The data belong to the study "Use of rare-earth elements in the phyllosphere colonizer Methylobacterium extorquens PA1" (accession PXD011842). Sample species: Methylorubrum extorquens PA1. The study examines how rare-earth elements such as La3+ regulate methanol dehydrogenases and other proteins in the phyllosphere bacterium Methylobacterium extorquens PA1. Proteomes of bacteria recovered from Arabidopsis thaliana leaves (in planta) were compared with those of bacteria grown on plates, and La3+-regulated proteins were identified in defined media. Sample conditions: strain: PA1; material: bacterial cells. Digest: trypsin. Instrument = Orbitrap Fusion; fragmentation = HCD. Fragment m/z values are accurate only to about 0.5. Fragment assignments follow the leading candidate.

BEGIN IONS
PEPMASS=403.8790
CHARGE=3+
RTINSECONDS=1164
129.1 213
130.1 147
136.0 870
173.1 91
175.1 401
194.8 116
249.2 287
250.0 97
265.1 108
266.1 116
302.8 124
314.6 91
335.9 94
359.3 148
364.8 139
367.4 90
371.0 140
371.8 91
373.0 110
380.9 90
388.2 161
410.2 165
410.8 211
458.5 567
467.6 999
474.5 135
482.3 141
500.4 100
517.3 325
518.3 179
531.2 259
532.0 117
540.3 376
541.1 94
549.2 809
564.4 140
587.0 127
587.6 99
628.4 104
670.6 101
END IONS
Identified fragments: 175.1 y1 +R, 388.2 y3 +GR, 517.3 y4 +E, 302.8 y5^2 +S, 467.6 y8^2 +ETV, 549.2 y9^2 +Y, 249.2 a2, 136.0 Imm-Y
Peptide: LYETVSEGRR
Match probability: 0.99
Chemical formula: C51H84N16O18 | Theoretical neutral mass: 1208.6149 Da | Error: +0.2 ppm | Share of listed intensity explained: 45% | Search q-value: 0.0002 | Observed mass: 1208.615 Da